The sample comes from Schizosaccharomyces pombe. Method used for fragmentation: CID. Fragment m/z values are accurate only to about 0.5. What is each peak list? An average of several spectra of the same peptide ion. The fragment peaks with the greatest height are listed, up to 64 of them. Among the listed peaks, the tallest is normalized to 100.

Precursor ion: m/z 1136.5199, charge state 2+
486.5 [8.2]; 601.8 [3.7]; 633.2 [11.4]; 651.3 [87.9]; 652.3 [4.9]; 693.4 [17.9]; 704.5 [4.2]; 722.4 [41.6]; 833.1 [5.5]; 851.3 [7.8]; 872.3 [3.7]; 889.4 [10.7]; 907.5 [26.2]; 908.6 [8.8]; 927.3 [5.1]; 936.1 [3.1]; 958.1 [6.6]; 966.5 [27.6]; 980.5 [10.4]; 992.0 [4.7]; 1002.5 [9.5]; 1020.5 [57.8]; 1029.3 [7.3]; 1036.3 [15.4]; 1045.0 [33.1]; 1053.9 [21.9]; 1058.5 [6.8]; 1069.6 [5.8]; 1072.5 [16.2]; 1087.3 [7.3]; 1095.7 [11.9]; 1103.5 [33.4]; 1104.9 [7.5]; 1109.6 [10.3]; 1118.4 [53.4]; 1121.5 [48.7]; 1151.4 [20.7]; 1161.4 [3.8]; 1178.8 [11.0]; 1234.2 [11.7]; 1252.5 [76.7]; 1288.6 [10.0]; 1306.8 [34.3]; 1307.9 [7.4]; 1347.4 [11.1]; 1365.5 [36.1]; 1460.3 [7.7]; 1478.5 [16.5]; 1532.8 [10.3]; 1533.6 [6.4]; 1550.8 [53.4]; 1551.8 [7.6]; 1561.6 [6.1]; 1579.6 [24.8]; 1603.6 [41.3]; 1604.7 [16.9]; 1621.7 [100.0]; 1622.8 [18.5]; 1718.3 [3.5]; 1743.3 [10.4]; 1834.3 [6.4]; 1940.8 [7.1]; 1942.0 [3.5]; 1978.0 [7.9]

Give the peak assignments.
y6 651.3, y7 722.4, y8 851.3, y9 966.5, y11 1151.4, y12 1252.5, y13 1365.5, y14 1478.5, y15 1579.6, y18 1940.8, b6 693.4, b8 907.5, b9 1020.5, b10 1121.5, b11 1178.8, b12 1306.8, b14 1550.8, b15 1621.7, b19 1978.0, y6-H2O 633.2, y15-H2O 1561.6, b8-H2O 889.4, b9-H2O 1002.5, b10-H2O 1103.5, b12-H2O 1288.6, b14-H2O 1532.8, y6 iso1 652.3, b8 iso1 908.6, b12 iso1 1307.9, b14 iso1 1551.8, b15 iso1 1622.8, y18 iso1 1942.0

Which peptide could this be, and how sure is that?
LM[Oxidation]APTYTLLTGQDEAPDGSEF
Certainty: 0.99

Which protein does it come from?
Adenine phosphoribosyltransferase (apt1, O42842), residues 167 to 187.

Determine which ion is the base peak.
m/z: 1621.7 | Ion: b15 | Description: the first 15 residues (LMAPTYTLLTGQDEA), charge 1+

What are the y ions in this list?
y6, y7, y8, y9, y11, y12, y13, y14, y15 and y18.